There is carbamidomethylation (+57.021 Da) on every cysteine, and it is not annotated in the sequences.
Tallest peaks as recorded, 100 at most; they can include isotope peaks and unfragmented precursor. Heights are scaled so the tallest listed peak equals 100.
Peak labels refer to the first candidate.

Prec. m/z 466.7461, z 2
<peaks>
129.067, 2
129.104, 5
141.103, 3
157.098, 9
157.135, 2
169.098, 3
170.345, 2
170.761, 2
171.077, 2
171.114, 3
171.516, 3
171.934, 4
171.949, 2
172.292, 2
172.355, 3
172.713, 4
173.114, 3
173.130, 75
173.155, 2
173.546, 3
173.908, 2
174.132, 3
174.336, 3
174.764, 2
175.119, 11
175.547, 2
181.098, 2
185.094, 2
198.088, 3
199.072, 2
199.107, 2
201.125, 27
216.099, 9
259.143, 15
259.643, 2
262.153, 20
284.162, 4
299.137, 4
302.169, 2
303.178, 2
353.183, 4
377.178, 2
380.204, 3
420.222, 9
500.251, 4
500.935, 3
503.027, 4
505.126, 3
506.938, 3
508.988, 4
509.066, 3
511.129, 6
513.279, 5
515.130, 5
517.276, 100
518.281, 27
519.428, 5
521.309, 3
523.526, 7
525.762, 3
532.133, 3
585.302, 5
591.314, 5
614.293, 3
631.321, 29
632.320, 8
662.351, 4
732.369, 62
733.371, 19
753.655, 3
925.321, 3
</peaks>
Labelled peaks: y1 (175.119), y4 (420.222), y5 (517.276), y5^2 (259.143), y6 (631.321), y7 (732.369), b2 (201.125), b3 (302.169), y5-17 (500.251), y6-17 (614.293), b3-18 (284.162), a2 (173.130), int(PS-28) (157.098), int(PS) (185.094), int(TN-18) (198.088), int(TN) (216.099), int(NPS) (299.137), y5^2 iso1 (259.643), y5 iso1 (518.281), y6 iso1 (632.320), y7 iso1 (733.371)
Peptide call: SLTNPSSAR
Match confidence: 0.99
Not ruled out: none found
Monoisotopic mass: 931.4723 Da
Cleavages seen: 5 of 8

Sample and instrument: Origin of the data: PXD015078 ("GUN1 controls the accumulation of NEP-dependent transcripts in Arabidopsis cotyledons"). Sample source (organism): Arabidopsis thaliana. Peptides were produced with trypsin as the protease. MS instrument: Q Exactive.